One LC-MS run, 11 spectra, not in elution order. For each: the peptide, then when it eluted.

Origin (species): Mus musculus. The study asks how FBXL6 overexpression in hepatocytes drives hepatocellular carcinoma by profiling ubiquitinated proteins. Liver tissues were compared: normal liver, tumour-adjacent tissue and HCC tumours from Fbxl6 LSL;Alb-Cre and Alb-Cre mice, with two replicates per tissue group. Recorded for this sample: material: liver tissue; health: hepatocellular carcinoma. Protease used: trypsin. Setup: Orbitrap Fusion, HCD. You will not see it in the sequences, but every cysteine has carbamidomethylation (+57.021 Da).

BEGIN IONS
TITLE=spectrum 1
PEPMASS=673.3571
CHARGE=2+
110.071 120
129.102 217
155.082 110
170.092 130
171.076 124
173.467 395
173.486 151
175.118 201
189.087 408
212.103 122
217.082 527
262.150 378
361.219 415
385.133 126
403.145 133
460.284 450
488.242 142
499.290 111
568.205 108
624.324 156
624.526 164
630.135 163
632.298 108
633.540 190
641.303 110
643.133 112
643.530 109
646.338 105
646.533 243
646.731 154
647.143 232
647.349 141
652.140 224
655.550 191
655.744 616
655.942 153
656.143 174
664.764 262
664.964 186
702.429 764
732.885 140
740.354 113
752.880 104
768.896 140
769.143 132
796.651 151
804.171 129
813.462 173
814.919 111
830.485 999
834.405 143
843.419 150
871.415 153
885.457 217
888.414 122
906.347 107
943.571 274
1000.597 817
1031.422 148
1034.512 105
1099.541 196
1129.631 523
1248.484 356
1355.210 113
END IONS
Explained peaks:
- 175.118: y1 +R
- 262.150: y2 +S
- 361.219: y3 +V
- 460.284: y4 +V
- 702.429: y5 +K(+114.04)
- 830.485: y6 +Q
- 943.571: y7 +L
- 1000.597: y8 +G
- 1129.631: y9 +E
- 217.082: b2 +SE
- 403.145: b4 +EG
- 813.462: y6-17
- 385.133: b4-18
- 189.087: a2
Proposed peptide: SEEGLQK(+114.04)VVSR (prob. 0.99)
Elution time: 9.7 minutes

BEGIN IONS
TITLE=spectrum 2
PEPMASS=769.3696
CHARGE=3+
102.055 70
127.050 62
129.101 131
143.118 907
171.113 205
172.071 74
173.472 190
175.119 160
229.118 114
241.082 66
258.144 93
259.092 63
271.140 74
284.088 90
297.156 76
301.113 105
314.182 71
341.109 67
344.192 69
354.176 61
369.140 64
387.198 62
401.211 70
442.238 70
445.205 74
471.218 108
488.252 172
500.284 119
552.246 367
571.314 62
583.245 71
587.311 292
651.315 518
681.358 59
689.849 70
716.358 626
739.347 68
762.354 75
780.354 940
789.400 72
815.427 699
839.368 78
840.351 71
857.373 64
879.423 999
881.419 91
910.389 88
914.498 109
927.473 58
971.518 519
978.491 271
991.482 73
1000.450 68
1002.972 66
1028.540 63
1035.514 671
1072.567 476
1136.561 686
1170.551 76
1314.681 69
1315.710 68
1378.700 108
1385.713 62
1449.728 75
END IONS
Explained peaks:
- 175.119: y1 +R
- 552.246: y4 +TM(+15.99)E
- 651.315: y5 +V
- 780.354: y6 +E
- 879.423: y7 +V
- 978.491: y8 +V
- 1035.514: y9 +G
- 1136.561: y10 +T
- 1378.700: y11 +K(+114.04)
- 689.849: y11^2
- 1449.728: y12 +A
- 789.400: y14^2 +GA
- 171.113: b2 +GI
- 471.218: b5 +GNE
- 387.198: y3-64
- 587.311: y5-64
- 716.358: y6-64
- 815.427: y7-64
- 914.498: y8-64
- 971.518: y9-64
- 1072.567: y10-64
- 910.389: b10-18
- 143.118: a2
- 172.071: int GN
- 229.118: int VE
- 241.082: int EE-18
- 258.144: int TGV
- 259.092: int EE
- 301.113: int GNE
- 314.182: int AK(+114.04)
- 344.192: int K(+114.04)T
- 442.238: int GAAK(+114.04)
- 500.284: int K(+114.04)TGV
- 102.055: imm. E
Proposed peptide: GIGNEEEGAAK(+114.04)TGVVEVTM(+15.99)ER (prob. 0.99)
Elution time: 19.2 minutes

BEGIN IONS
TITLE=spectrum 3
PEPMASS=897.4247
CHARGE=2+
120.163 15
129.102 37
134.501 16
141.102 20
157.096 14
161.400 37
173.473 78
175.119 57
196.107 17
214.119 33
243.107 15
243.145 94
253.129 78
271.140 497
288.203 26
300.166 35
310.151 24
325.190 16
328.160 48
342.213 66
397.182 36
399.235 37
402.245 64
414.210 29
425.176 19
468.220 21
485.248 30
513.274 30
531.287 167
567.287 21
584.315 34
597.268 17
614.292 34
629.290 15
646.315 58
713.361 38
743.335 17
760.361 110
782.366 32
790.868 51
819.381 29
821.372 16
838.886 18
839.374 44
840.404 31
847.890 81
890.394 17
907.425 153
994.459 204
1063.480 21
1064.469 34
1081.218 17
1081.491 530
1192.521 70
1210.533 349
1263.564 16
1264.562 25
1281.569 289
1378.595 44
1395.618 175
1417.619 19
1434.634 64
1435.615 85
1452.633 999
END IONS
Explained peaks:
- 175.119: y1 +R
- 288.203: y2 +L
- 402.245: y3 +N
- 531.287: y4 +E
- 646.315: y5 +D
- 760.361: y6 +N
- 907.425: y7 +F
- 994.459: y8 +S
- 1081.491: y9 +S
- 1210.533: y10 +E
- 1281.569: y11 +A
- 1395.618: y12 +N
- 1452.633: y13 +G
- 847.890: y14^2 +K(+114.04)
- 342.213: b2 +VK(+114.04)
- 399.235: b3 +G
- 513.274: b4 +N
- 584.315: b5 +A
- 713.361: b6 +E
- 1263.564: b11
- 629.290: y5-17
- 743.335: y6-17
- 890.394: y7-17
- 1063.480: y9-18
- 1064.469: y9-17
- 1192.521: y10-18
- 1378.595: y12-17
- 1434.634: y13-18
- 1435.615: y13-17
- 838.886: y14-18^2
- 839.374: y14-17^2
- 325.190: b2-17
- 567.287: b5-17
- 243.107: int GNA
- 300.166: int K(+114.04)G
- 414.210: int K(+114.04)GN
- 485.248: int K(+114.04)GNA
- 1264.562: b11+i
Proposed peptide: VK(+114.04)GNAESSFNDENLR (prob. 0.99)
Elution time: 9.7 minutes

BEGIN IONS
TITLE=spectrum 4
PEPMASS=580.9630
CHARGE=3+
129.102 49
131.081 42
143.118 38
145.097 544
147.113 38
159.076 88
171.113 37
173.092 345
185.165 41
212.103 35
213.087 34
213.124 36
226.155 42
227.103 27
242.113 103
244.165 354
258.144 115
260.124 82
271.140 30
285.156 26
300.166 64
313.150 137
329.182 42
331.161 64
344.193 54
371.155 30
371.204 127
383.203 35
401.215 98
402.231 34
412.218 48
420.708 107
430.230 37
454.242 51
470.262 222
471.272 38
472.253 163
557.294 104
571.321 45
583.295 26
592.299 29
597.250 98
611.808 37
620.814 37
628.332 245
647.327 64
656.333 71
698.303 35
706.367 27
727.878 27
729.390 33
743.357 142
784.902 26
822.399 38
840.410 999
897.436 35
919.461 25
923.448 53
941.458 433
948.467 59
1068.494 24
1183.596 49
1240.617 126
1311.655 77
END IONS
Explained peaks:
- 147.113: y1 +K
- 244.165: y2 +P
- 470.262: y4 +PE
- 557.294: y5 +S
- 628.332: y6 +A
- 743.357: y7 +D
- 840.410: y8 +P
- 420.708: y8^2
- 941.458: y9 +T
- 1183.596: y10 +K(+114.04)
- 592.299: y10^2
- 1240.617: y11 +G
- 620.814: y11^2
- 1311.655: y12 +A
- 656.333: y12^2
- 784.902: y15^2 +SAV
- 173.092: b2 +TA
- 260.124: b3 +S
- 331.161: b4 +A
- 430.230: b5 +V
- 129.102: y1-18
- 226.155: y2-18
- 822.399: y8-18
- 923.448: y9-18
- 583.295: y10-18^2
- 611.808: y11-18^2
- 647.327: y12-18^2
- 242.113: b3-18
- 313.150: b4-18
- 412.218: b5-18
- 145.097: a2
- 131.081: int AS-28
- 143.118: int AV-28
- 159.076: int AS
- 171.113: int AV
- 213.087: int PD
- 227.103: int PE
- 258.144: int SAV
- 300.166: int GK(+114.04)
- 329.182: int ASAV
- 344.193: int K(+114.04)T
- 371.155: int PDAS
- 371.204: int AGK(+114.04)
- 383.203: int GK(+114.04)T-18
- 401.215: int GK(+114.04)T
- 472.253: int AGK(+114.04)T
- 597.250: int PDASPE
Proposed peptide: TASAVAGK(+114.04)TPDASPEPK (prob. 0.99)
Elution time: 6.0 minutes

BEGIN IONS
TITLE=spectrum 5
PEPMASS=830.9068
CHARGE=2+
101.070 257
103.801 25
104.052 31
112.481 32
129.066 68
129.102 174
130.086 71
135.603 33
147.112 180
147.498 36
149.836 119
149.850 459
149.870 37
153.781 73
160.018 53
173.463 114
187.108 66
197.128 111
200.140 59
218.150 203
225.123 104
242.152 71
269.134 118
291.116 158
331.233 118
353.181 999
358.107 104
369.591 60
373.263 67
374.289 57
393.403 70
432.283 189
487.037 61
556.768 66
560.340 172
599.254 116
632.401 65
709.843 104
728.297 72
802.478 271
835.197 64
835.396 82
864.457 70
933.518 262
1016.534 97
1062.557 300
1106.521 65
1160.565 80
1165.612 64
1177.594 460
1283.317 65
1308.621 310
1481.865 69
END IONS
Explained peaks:
- 147.112: y1 +K
- 218.150: y2 +A
- 331.233: y3 +L
- 432.283: y4 +T
- 560.340: y5 +Q
- 802.478: y6 +K(+114.04)
- 933.518: y7 +M
- 1062.557: y8 +E
- 1177.594: y9 +D
- 1308.621: y10 +M
- 225.123: b2 +(-17.03)-QL
- 353.181: b3 +Q
- 599.254: b5 +MD
- 728.297: b6 +E
- 129.102: y1-18
- 130.086: y1-17
- 200.140: y2-18
- 1160.565: y9-17
- 709.843: y11-18^2
- 197.128: a2
- 101.070: imm. Q
- 104.052: imm. M
Proposed peptide: (-17.03)-QLQMDEMK(+114.04)QTLAK (prob. 0.99)
Elution time: 27.9 minutes

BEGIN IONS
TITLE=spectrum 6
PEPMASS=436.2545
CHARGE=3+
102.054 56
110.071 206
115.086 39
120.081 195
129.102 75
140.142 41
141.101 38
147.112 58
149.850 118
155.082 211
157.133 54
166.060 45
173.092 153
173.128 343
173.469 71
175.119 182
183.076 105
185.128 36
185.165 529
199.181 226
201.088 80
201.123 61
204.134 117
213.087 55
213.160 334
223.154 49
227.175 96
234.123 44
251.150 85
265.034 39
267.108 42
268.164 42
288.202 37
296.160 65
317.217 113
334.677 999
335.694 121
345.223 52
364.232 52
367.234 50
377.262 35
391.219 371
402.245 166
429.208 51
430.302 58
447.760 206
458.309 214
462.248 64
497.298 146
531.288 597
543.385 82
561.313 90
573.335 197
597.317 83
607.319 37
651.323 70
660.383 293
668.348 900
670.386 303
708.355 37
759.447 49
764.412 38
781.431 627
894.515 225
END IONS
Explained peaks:
- 175.119: y1 +R
- 288.202: y2 +I
- 402.245: y3 +N
- 531.288: y4 +E
- 668.348: y5 +H
- 334.677: y5^2
- 781.431: y6 +L
- 391.219: y6^2
- 894.515: y7 +I
- 447.760: y7^2
- 497.298: y8^2 +V
- 201.088: b2 +EA
- 651.323: y5-17
- 183.076: b2-18
- 296.160: b3-18
- 102.054: a1
- 173.092: a2
- 157.133: int AL-28
- 185.128: int AL
- 185.165: int LV-28
- 199.181: int IL-28
- 213.160: int LV
- 223.154: int LH-28
- 227.175: int IL
- 251.150: int LH
- 267.108: int HE
- 364.232: int ILH
- 110.071: imm. H
Proposed peptide: EALVILHENIR (prob. 0.99)
Elution time: 23.2 minutes

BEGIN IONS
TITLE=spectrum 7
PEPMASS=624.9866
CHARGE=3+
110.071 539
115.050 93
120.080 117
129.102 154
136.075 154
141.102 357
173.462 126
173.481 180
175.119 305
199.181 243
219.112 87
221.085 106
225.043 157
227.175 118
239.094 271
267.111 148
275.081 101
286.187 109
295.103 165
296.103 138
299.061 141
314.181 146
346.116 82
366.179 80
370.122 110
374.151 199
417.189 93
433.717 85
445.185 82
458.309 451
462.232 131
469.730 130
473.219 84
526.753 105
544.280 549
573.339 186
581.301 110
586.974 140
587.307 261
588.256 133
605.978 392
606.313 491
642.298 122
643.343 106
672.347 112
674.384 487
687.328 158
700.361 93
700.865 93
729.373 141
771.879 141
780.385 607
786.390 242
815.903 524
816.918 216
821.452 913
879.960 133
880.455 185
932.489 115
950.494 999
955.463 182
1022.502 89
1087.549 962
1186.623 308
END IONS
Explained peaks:
- 175.119: y1 +R
- 458.309: y4 +AVI
- 573.339: y5 +D
- 674.384: y6 +T
- 821.452: y7 +F
- 950.494: y8 +E
- 1087.549: y9 +H
- 544.280: y9^2
- 1186.623: y10 +V
- 643.343: y11^2 +V
- 780.385: y13^2 +CN
- 815.903: y14^2 +A
- 314.181: b2 +K(+114.04)A
- 588.256: b4 +CN
- 687.328: b5 +V
- 786.390: b6 +V
- 462.232: b7^2 +H
- 526.753: b8^2 +E
- 932.489: y8-18
- 771.879: y13-17^2
- 642.298: b10-17^2
- 286.187: a2
- 267.111: int HE
- 275.081: int CN
- 346.116: int ACN
- 366.179: int VHE
- 374.151: int CNV
- 445.185: int ACNV
- 473.219: int CNVV
- 110.071: imm. H
- 120.080: imm. F
Proposed peptide: K(+114.04)ACNVVHEFTDAVIR (prob. 0.99)
Elution time: 25.2 minutes

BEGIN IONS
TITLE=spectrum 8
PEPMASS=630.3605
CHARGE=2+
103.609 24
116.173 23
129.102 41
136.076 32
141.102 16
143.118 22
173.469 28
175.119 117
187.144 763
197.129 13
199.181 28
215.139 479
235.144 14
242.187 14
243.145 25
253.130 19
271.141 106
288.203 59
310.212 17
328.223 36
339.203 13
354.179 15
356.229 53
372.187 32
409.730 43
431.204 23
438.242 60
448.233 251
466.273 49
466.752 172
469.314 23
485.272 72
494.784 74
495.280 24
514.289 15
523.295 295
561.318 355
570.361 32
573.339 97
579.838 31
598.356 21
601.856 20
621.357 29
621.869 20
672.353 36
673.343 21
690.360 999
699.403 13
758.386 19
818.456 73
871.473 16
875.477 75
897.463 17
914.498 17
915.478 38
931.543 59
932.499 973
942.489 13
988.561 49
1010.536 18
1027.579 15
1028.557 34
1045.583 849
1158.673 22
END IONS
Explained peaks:
- 175.119: y1 +R
- 288.203: y2 +L
- 448.233: y3 +C
- 561.318: y4 +I
- 690.360: y5 +E
- 932.499: y6 +K(+114.04)
- 466.752: y6^2
- 1045.583: y7 +L
- 523.295: y7^2
- 1158.673: y8 +L
- 579.838: y8^2
- 215.139: b2 +TL
- 328.223: b3 +L
- 570.361: b4 +K(+114.04)
- 699.403: b5 +E
- 431.204: y3-17
- 672.353: y5-18
- 915.478: y6-17
- 1027.579: y7-18
- 1028.557: y7-17
- 514.289: y7-18^2
- 197.129: b2-18
- 310.212: b3-18
- 187.144: a2
- 621.357: p-18^2
- 354.179: int K(+114.04)E-18
- 356.229: int LK(+114.04)
- 372.187: int K(+114.04)E
- 469.314: int LLK(+114.04)
- 485.272: int LK(+114.04)E
- 598.356: int LLK(+114.04)E
Proposed peptide: TLLK(+114.04)EICLR (prob. 0.99)
Elution time: 23.6 minutes

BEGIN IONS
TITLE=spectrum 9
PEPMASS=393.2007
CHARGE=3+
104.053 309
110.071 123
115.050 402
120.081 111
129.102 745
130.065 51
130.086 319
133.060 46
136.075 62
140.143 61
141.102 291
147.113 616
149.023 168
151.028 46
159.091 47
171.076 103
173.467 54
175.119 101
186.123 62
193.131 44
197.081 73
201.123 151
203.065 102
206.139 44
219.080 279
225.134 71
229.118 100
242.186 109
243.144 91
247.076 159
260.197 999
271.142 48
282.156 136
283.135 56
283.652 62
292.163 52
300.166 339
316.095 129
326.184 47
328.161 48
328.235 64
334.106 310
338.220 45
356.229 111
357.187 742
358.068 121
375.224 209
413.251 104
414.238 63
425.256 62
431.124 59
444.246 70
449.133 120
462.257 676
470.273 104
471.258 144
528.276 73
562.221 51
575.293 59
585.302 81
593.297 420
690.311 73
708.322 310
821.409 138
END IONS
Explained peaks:
- 147.113: y1 +K
- 260.197: y2 +L
- 375.224: y3 +D
- 462.257: y4 +S
- 593.297: y5 +M
- 708.322: y6 +D
- 821.409: y7 +L
- 115.050: b2 +GG
- 357.187: b3 +K(+114.04)
- 470.273: b4 +L
- 585.302: b5 +D
- 129.102: y1-18
- 130.086: y1-17
- 242.186: y2-18
- 444.246: y4-18
- 575.293: y5-18
- 690.311: y6-18
- 201.123: int LD-28
- 203.065: int SD
- 219.080: int MS
- 229.118: int LD
- 247.076: int DM
- 300.166: int GK(+114.04)
- 316.095: int DMS-18
- 328.235: int K(+114.04)L-28
- 334.106: int DMS
- 356.229: int K(+114.04)L
- 413.251: int GK(+114.04)L
- 449.133: int DMSD
- 471.258: int K(+114.04)LD
- 528.276: int GK(+114.04)LD
- 104.053: imm. M
Proposed peptide: GGK(+114.04)LDMSDLK (prob. 0.99)
Elution time: 12.5 minutes

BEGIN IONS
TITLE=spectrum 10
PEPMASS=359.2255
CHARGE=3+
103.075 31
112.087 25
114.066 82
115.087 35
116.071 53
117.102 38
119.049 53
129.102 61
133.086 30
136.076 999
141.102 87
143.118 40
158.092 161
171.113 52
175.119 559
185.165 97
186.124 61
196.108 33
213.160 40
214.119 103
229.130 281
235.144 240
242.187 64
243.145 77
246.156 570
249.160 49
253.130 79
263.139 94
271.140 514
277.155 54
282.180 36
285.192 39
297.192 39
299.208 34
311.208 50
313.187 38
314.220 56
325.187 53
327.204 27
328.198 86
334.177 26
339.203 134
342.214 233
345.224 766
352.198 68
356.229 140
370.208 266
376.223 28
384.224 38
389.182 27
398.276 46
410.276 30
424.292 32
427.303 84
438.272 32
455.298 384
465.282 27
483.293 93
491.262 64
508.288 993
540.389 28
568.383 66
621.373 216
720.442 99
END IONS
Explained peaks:
- 175.119: y1 +R
- 246.156: y2 +A
- 345.224: y3 +V
- 508.288: y4 +Y
- 621.373: y5 +I
- 720.442: y6 +V
- 356.229: b2 +IK(+114.04)
- 455.298: b3 +V
- 568.383: b4 +I
- 158.092: y1-17
- 229.130: y2-17
- 328.198: y3-17
- 491.262: y4-17
- 339.203: b2-17
- 438.272: b3-17
- 427.303: a3
- 540.389: a4
- 143.118: int VA-28
- 171.113: int VA
- 185.165: int VI-28
- 213.160: int VI
- 235.144: int YV-28
- 249.160: int IY-28
- 263.139: int YV
- 277.155: int IY
- 314.220: int K(+114.04)V-28
- 334.177: int YVA
- 342.214: int K(+114.04)V
- 376.223: int VIY
- 112.087: imm. R-17
- 136.076: imm. Y
Proposed peptide: IK(+114.04)VIYVAR (prob. 0.99)
Elution time: 14.2 minutes

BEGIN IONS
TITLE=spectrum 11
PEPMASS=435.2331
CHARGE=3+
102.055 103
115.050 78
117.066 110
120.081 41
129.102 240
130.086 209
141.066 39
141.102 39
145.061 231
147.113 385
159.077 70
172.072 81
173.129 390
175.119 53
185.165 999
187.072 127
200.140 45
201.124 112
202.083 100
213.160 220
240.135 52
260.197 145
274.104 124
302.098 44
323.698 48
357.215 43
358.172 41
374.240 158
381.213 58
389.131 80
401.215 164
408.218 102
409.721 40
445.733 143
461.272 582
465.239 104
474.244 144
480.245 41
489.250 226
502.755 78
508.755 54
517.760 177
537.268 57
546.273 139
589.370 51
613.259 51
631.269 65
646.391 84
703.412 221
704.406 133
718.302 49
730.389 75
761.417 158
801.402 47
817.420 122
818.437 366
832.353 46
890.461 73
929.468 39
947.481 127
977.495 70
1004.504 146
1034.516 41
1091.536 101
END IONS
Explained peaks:
- 147.113: y1 +K
- 260.197: y2 +I
- 374.240: y3 +N
- 461.272: y4 +S
- 703.412: y5 +K(+114.04)
- 818.437: y6 +D
- 409.721: y6^2
- 947.481: y7 +E
- 474.244: y7^2
- 1004.504: y8 +G
- 502.755: y8^2
- 1091.536: y9 +S
- 546.273: y9^2
- 213.160: b2 +VL
- 357.215: b4 +SG
- 129.102: y1-18
- 130.086: y1-17
- 929.468: y7-18
- 465.239: y7-18^2
- 537.268: y9-18^2
- 185.165: a2
- 117.066: int SG-28
- 145.061: int SG
- 159.077: int GE-28
- 173.129: int LS-28
- 187.072: int GE
- 201.124: int LS
- 202.083: int SN
- 274.104: int SGE
- 302.098: int GED
- 358.172: int DK(+114.04)
- 389.131: int SGED
- 102.055: imm. E
Proposed peptide: VLSGEDK(+114.04)SNIK (prob. 0.99)
Elution time: 5.6 minutes